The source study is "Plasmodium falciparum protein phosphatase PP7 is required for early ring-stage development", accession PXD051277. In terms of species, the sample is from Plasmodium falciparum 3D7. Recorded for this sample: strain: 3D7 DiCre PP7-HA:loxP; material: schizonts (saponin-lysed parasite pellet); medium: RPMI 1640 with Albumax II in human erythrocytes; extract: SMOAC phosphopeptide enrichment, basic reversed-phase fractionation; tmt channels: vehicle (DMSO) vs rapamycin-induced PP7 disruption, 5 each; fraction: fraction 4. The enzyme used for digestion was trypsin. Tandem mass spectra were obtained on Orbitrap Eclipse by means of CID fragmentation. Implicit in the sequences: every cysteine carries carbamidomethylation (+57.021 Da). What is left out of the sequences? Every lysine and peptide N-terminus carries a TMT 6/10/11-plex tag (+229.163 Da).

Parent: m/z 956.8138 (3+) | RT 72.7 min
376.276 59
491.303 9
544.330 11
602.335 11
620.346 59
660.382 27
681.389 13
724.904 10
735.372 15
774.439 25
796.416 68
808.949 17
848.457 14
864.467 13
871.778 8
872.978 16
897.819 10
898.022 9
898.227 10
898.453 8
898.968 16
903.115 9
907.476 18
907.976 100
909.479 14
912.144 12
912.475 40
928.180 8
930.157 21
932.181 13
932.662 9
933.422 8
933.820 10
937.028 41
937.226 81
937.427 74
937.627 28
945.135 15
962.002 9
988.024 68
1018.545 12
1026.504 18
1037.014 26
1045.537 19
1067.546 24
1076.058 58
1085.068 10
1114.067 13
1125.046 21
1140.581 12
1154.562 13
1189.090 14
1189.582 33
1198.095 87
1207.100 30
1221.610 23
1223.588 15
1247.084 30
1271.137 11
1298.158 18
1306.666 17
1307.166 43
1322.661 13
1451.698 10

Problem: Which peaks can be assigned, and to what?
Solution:
y1	376.28
y2	491.30
y3	620.35
y4	735.37
y5	848.46
y7++	660.38
y8++	724.90
y9++	774.44
y13++	1037.01
b3	544.33
b4	681.39
b5	796.42
b7	1026.50
b8	1154.56
b15++	1125.05
b17++	1247.08
y3-H2O	602.34
y10-H3PO4++	808.95
y11-H3PO4++	872.98
y13-H3PO4++	988.02
y14-H3PO4++	1045.54
y15-H3PO4++	1114.07
y17-H3PO4++	1221.61
b9-H3PO4	1223.59
b10-H3PO4	1322.66
b11-H3PO4	1451.70
b13-H3PO4++	962.00
b14-H3PO4++	1018.55
b15-H3PO4++	1076.06
b16-H3PO4++	1140.58
b17-H3PO4++	1198.10

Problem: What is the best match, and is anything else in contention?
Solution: VTNHDTEQS(+79.97)VENKLDEDK (secure)

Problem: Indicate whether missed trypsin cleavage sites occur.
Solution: 1 (after K13).

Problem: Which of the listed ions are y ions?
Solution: y1, y2, y3, y4, y5, y7, y8, y9 and y13.